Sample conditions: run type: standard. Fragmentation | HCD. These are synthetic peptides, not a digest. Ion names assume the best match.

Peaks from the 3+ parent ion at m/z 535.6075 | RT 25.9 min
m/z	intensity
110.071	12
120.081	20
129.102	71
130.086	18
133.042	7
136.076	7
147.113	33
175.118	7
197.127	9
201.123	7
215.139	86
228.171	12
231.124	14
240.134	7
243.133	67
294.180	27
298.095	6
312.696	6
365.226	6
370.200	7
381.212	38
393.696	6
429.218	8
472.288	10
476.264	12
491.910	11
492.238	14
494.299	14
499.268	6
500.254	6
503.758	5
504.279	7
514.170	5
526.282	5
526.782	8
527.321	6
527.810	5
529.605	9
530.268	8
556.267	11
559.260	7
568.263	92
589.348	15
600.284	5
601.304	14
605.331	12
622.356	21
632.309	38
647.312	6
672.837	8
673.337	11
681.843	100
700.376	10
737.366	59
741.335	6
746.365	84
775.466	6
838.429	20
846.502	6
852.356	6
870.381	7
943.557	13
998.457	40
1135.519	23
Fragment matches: y1+ +K at 147.113; y2+ +F at 294.180; y3+ +S at 381.212; y4+ +I at 494.299; y5+ +Q at 622.356; y7+ +TD at 838.429; y8+ +C[+57.0215] at 998.457; y9+ +H at 1135.519; y9++ at 568.263; y10++ +K at 632.309; y11++ +V at 681.843; y12++ +E at 746.365; b2+ +LE at 243.133; b8++ at 492.238; b9++ +Q at 556.267; y1-H2O+ at 129.102; y1-NH3+ at 130.086; y5-NH3+ at 605.331; y9-H2O++ at 559.260; y11-H2O++ at 672.837; y11-NH3++ at 673.337; y12-H2O++ at 737.366; b5-H2O+ at 589.348; b11-H2O++ at 647.312; a2+ at 215.139; p-H2O+++ at 529.605; internal IS at 201.123; internal VK at 228.171; internal HC[+57.0215] at 298.095; internal VKH at 365.226; internal HC[+57.0215]TD at 514.170; imm(H) at 110.071; imm(F) at 120.081; imm(C(cam)) at 133.042
Top candidate: LEVKHC[+57.0215]TDQISFK (secure)
Monoisotopic mass: 1603.8028 Da; Precursor error: -1.3 ppm; Share of listed intensity explained: 81%; Precursor neutral mass: 1603.801 Da